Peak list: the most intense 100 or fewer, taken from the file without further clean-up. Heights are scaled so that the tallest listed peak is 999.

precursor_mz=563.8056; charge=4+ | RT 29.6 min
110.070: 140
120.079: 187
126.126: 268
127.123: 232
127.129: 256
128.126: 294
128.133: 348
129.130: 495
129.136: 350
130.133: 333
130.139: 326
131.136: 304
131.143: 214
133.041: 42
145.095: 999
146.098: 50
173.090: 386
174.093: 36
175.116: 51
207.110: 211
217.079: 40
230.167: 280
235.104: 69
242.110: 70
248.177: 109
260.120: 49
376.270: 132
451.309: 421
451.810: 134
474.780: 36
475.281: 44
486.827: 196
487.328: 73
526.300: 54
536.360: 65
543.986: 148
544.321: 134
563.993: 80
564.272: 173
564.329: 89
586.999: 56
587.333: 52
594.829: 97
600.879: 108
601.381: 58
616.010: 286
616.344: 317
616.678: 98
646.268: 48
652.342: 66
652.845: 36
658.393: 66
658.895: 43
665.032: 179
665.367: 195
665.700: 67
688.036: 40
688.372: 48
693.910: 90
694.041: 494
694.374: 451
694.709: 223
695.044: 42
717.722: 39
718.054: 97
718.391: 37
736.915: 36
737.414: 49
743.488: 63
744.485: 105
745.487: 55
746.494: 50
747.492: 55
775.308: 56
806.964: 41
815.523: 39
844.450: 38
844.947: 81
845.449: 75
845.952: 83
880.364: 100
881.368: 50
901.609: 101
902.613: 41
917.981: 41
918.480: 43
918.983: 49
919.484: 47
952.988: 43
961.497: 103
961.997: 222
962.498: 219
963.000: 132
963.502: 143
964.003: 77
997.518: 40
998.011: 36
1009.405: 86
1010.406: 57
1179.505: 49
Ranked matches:
  TASFSESRADEVAPAK[TMT6plex]K[TMT6plex], confident
Error: -12.5 ppm | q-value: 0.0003 | Order taken from the database: S7-R8, P14-K16
Assigned peaks: imm F (120.08) | reporter (126.13) | reporter (127.12) | reporter (127.13) | reporter (128.13) | reporter (128.13) | reporter (129.13) | reporter (129.14) | reporter (130.13) | reporter (130.14) | reporter (131.14) | reporter (131.14) | a2 (145.10) | a2+i (146.10) | b2 (173.09) | b2+i (174.09) | internal-SF-CO (207.11) | internal-SE (217.08) | whole tag (230.17) | internal-SF (235.10) | b3-H2O (242.11) | b3 (260.12) | y1 (376.27) | y4(2+) (451.31) | y4(2+)+i (451.81) | y5(2+) (486.83) | y5(2+)+i (487.33) | y6(2+) (536.36) | y11(3+) (543.99) | y11(3+)+i (544.32) | y12(3+) (587.00) | y12(3+)+i (587.33) | y7(2+) (600.88) | y7(2+)+i (601.38) | y13(3+) (616.01) | y13(3+)+i (616.34) | y13(3+)+2i (616.68) | y8(2+) (658.39) | y8(2+)+i (658.90) | y14(3+) (665.03) | y14(3+)+i (665.37) | y14(3+)+2i (665.70) | y9(2+) (693.91) | y15(3+) (694.04) | y15(3+)+i (694.37) | y15(3+)+2i (694.71) | y15(3+)+3i (695.04) | y16(3+) (717.72) | y16(3+)+i (718.05) | y16(3+)+2i (718.39) | y11-NH3(2+) (806.96) | y4 (901.61) | y4+i (902.61)

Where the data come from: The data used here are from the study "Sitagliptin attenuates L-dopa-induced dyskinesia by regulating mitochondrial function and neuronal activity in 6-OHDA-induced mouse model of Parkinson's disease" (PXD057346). Sample from Mus musculus. Sample conditions: run type: fraction series; material: striatum; mixed conditions: vehicle + L-dopa and sitagliptin + L-dopa; fraction: fraction 01. Proteins were subjected to digestion with trypsin. Acquisition: HCD on Orbitrap Exploris 240.